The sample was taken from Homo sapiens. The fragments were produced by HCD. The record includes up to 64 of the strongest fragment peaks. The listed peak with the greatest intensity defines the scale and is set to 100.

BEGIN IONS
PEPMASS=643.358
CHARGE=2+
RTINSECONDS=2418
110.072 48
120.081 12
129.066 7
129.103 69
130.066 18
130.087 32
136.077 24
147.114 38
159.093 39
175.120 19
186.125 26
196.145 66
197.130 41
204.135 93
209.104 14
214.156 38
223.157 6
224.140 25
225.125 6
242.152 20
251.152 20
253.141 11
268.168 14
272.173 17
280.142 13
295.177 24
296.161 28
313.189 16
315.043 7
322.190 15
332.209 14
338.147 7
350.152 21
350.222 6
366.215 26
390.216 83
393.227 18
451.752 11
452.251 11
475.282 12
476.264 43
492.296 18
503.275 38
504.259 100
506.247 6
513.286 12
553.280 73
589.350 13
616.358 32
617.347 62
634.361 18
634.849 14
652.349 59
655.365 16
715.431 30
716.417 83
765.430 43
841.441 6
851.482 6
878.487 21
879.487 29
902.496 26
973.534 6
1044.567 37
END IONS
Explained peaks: y1 at 147.114 | y2 at 204.135 | y3 at 390.216 | y4 at 553.280 | y5 at 652.349 | y6 at 765.430 | y7 at 902.496 | y7²⁺ at 451.752 | y8 at 973.534 | y9 at 1044.567 | b2 at 242.152 | b3 at 313.189 | y1-H2O at 129.103 | y1-NH3 at 130.087 | y2-H2O at 186.125 | b2-H2O at 224.140 | b2-NH3 at 225.125 | b3-H2O at 295.177 | b3-NH3 at 296.161 | b4-H2O at 366.215 | b5-H2O at 503.275 | b5-NH3 at 504.259 | b6-H2O at 616.358 | b6-NH3 at 617.347 | b7-H2O at 715.431 | b7-NH3 at 716.417 | b8-H2O at 878.487 | b8-NH3 at 879.487 | a2 at 214.156 | prec-NH3²⁺ at 634.849 | internal-AH at 209.104 | internal-HL-CO at 223.157 | internal-HL at 251.152 | internal-AAH at 280.142 | internal-AHL at 322.190 | internal-YW at 350.152 | internal-HLV at 350.222 | internal-LAAH at 393.227 | internal-HLVY at 513.286 | imm. H at 110.072 | imm. Y at 136.077 | imm. W at 159.093 | y7²⁺ 13C at 452.251
Putative peptide: QLAAHLVYWGK (firm)
Modified residues: none; Elemental formula: C62H92N16O14; Backbone bonds with an ion: 9 of 10; Source protein: GATOR1 complex protein NPRL3 (NPRL3, Q12980); Species: Homo sapiens; Residues whose order the peaks leave open: Q1-L2